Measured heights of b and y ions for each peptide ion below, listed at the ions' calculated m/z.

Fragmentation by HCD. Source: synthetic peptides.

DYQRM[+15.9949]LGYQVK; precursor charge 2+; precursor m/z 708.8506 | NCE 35
147.113 100 y1
246.181 69 y2
279.098 12 b2
355.650 4 b5++
374.240 13 y3
407.156 4 b3
412.192 2 b6++
440.703 13 b7++
522.234 13 b8++
537.303 8 y4
563.257 20 b4
569.805 5 y9++
586.264 6 b9++
594.325 22 y5
635.798 4 b10++
651.337 16 y10++
707.409 6 y6
710.293 10 b5
823.377 16 b6
880.398 46 b7
1043.462 42 b8
1171.520 26 b9
1270.589 5 b10

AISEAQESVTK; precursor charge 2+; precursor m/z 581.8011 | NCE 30
147.113 14 y1
185.128 40 b2
248.160 10 y2
272.160 9 b3
347.229 4 y3
381.703 1 y7++
434.261 12 y4
472.240 2 b5
489.741 6 y9++
546.283 4 y10++
563.304 11 y5
691.362 15 y6
762.399 40 y7
816.373 1 b8
891.442 16 y8
978.474 100 y9

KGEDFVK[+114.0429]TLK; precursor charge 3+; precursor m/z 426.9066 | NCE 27
147.113 21 y1
260.197 14 y2
302.195 2 y4++
315.166 5 b3
351.729 4 y5++
361.245 37 y3
425.263 2 y6++
430.193 37 b4
459.738 3 b7++
547.298 3 y8++
577.262 79 b5
603.382 100 y4
676.330 18 b6
702.451 10 y5
918.468 2 b7
964.546 1 y7
1019.516 1 b8

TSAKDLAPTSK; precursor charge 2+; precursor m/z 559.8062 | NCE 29
147.113 22 y1
189.087 22 b2
234.145 33 y2
260.124 3 b3
335.193 10 y3
388.219 10 b4
430.248 32 y8++
432.245 72 y4
465.766 65 y9++
503.282 33 y5
509.282 57 y10++
616.366 36 y6
687.367 50 b7
731.393 100 y7
859.488 43 y8
885.468 10 b9
930.525 34 y9
972.500 8 b10

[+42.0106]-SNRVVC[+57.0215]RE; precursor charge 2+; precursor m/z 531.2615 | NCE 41
148.060 6 y1
244.093 2 b2
299.669 1 b5++
304.162 5 y2
400.194 20 b3
409.719 1 y6++
457.735 12 b7++
464.192 14 y3
466.740 100 y7++
499.262 18 b4
563.261 28 y4
598.331 19 b5
662.329 21 y5
758.361 6 b6

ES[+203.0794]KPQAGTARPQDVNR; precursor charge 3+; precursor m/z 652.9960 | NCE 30
175.119 4 y1
388.230 21 y3
557.292 5 y10++
592.810 6 y11++
656.839 6 y12++
705.366 100 y13++
728.369 5 y6
769.413 5 y14++

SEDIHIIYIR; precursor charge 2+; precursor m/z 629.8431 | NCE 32
175.119 25 y1
217.082 23 b2
288.203 6 y2
332.109 74 b3
348.172 1 b6++
407.750 71 y6++
445.193 4 b4
451.266 24 y3
464.292 17 y7++
521.806 15 y8++
564.350 75 y4
582.252 33 b5
586.327 4 y9++
677.434 100 y5
695.336 16 b6
808.420 7 b7
814.493 90 y6
927.577 9 y7
971.483 4 b8
1042.604 19 y8

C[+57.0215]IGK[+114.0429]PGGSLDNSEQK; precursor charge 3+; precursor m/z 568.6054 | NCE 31
147.113 10 y1
246.127 2 y4++
274.122 1 b2
275.171 13 y2
287.144 2 b4++
335.671 1 b5++
364.181 2 b6++
392.692 4 b7++
404.214 3 y3
417.204 8 y7++
436.208 8 b8++
460.720 1 y8++
491.246 13 y4
550.264 2 b10++
566.267 18 y11++
573.281 33 b4
605.289 32 y5
650.801 2 b12++
670.334 2 b5
720.316 100 y6
727.356 10 b6
784.377 16 b7
833.400 26 y7
871.409 30 b8
920.432 10 y8
977.453 7 y9
984.493 1 b9
1034.475 13 y10
1131.528 2 y11

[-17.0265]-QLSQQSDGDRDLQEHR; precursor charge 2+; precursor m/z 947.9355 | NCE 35
175.119 37 y1
312.178 35 y2
440.214 4 b4
441.220 4 y3
563.273 100 y9++
568.273 4 b5
569.279 5 y4
620.787 10 y10++
664.303 2 y11++
682.363 19 y5
797.390 6 y6
953.491 1 y7
1098.481 2 b10
1213.508 12 b11
1454.651 2 b13
1583.693 10 b14
1720.752 5 b15